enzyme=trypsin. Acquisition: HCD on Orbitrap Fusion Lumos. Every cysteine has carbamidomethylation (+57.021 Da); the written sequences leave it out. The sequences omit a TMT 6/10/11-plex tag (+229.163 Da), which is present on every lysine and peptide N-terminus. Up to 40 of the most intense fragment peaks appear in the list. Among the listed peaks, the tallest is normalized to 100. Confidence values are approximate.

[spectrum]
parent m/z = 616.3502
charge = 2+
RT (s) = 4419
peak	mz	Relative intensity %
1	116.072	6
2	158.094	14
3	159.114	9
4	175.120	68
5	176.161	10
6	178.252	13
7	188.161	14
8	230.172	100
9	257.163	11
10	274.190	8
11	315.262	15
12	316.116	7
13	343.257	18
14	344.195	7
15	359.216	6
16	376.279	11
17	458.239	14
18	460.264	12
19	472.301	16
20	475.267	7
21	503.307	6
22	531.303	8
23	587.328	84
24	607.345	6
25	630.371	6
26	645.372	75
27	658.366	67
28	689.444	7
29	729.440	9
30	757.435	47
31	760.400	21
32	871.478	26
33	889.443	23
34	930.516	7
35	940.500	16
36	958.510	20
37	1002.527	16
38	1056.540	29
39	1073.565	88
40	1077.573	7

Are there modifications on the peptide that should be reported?
None.

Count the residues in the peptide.
It has 9 residues.

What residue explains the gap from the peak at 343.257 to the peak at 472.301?
The residue mass of glutamate (E) is 129.043, which matches the gap of 129.044.

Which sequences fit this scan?
LEDAVNSVR [99%]

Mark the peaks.
y1 175.12
y2 274.19
y4 475.27
y6 645.37
y7 760.40
y8 889.44
b1 343.26
b2 472.30
b3 587.33
b4 658.37
b5 757.44
b6 871.48
b7 958.51
y1-17 158.09
y2-17 257.16
y3-17 344.20
y4-17 458.24
b7-18 940.50
a1 315.26
a4 630.37
a5 729.44
a7 930.52
p-18(2+) 607.35
EDA internal 316.12
whole tag 230.17

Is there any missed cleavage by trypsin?
Missed cleavages: none.

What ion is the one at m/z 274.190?
m/z 274.190 is y2: the last 2 residues (VR), charge 1+.

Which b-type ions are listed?
b1, b2, b3, b4, b5, b6 and b7.